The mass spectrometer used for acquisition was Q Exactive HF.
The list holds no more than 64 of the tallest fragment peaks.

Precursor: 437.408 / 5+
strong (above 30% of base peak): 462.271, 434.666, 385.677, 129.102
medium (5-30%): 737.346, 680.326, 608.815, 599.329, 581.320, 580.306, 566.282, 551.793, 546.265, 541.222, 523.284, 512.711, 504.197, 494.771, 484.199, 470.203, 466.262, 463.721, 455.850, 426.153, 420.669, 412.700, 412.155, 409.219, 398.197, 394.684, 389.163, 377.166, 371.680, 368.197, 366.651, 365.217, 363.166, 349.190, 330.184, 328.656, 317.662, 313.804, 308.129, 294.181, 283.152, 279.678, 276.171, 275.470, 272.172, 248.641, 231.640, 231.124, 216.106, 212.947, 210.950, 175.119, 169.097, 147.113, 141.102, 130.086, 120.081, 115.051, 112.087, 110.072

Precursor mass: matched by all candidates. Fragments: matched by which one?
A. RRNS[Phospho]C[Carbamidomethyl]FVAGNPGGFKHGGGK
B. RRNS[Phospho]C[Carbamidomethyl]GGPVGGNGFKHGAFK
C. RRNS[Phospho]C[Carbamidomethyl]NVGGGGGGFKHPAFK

(C)

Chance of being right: 0.99
Explained peaks:
| m/z | ion |
|---|---|
| 110.072 | H immonium |
| 112.087 | R-NH3 immonium |
| 115.051 | int GG |
| 120.081 | F immonium |
| 129.102 | y1-H2O |
| 130.086 | y1-NH3 |
| 141.102 | int PA-CO |
| 147.113 | y1 |
| 169.097 | int PA |
| 231.640 | y4 2+ |
| 248.641 | b4-H3PO4 2+ |
| 276.171 | y2-H2O |
| 294.181 | y2 |
| 328.656 | b5-H3PO4 2+ |
| 330.184 | y9 3+ |
| 349.190 | y10 3+ |
| 365.217 | y3 |
| 368.197 | y11 3+ |
| 385.677 | b6-H3PO4 2+ |
| 426.153 | b6-NH3 2+ |
| 434.666 | b6 2+ |
| 462.271 | y4 |
| 463.721 | b8-H3PO4 2+ |
| 466.262 | y8 2+ |
| 484.199 | b7 2+ |
| 494.771 | y9 2+ |
| 504.197 | b8-NH3 2+ |
| 512.711 | b8 2+ |
| 523.284 | y10 2+ |
| 541.222 | b9 2+ |
| 551.793 | y11 2+ |
| 580.306 | y12 2+ |
| 599.329 | y5 |
| 608.815 | y13 2+ |